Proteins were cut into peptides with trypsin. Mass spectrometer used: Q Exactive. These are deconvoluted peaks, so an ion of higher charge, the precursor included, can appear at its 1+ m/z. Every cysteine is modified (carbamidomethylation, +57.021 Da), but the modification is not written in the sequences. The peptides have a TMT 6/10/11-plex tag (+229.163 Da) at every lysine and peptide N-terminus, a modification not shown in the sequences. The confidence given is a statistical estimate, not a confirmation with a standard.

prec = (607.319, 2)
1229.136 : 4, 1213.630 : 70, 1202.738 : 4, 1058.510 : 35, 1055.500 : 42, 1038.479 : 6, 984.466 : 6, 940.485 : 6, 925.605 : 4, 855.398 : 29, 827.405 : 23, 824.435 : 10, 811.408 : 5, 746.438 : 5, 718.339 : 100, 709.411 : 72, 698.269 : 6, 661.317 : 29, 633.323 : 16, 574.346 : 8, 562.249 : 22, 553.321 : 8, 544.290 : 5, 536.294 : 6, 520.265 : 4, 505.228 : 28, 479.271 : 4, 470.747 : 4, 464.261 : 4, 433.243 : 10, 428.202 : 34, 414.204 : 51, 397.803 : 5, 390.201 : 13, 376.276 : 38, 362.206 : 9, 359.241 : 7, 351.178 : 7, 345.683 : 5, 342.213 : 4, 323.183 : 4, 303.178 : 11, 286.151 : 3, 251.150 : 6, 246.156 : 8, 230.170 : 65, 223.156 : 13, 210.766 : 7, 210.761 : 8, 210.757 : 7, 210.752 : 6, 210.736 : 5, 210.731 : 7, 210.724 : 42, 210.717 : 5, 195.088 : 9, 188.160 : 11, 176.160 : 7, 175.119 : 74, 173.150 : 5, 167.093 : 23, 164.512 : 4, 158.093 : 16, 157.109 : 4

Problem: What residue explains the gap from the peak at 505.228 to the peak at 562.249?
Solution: Measured gap 57.021 versus residue mass 57.021: a match to glycine (G).

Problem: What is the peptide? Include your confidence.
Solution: CDGVGHIAR
Est. probability: 0.99
Alternative assignments: none

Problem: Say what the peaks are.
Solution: 157.109 -> y(1)-H2O; 158.093 -> y(1)-NH3; 167.093 -> int GH-CO; 175.119 -> y(1); 195.088 -> int GH; 223.156 -> int HI-CO; 230.170 -> whole tag; 246.156 -> y(2); 251.150 -> int HI; 342.213 -> y(3)-NH3; 351.178 -> int GVGH; 359.241 -> y(3); 362.206 -> a(1); 390.201 -> b(1); 428.202 -> b(6)²⁺; 479.271 -> y(4)-NH3; 505.228 -> b(2); 520.265 -> b(8)²⁺; 536.294 -> y(5)-NH3; 553.321 -> y(5); 562.249 -> b(3); 633.323 -> a(4); 661.317 -> b(4); 709.411 -> y(7); 718.339 -> b(5); 824.435 -> y(8); 827.405 -> a(6); 855.398 -> b(6); 1213.630 -> precursor

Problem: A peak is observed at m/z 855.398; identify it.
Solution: Ion b(6) is the peak at m/z 855.398: the first 6 residues (CDGVGH), charge 1+.

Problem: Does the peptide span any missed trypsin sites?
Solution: There are none.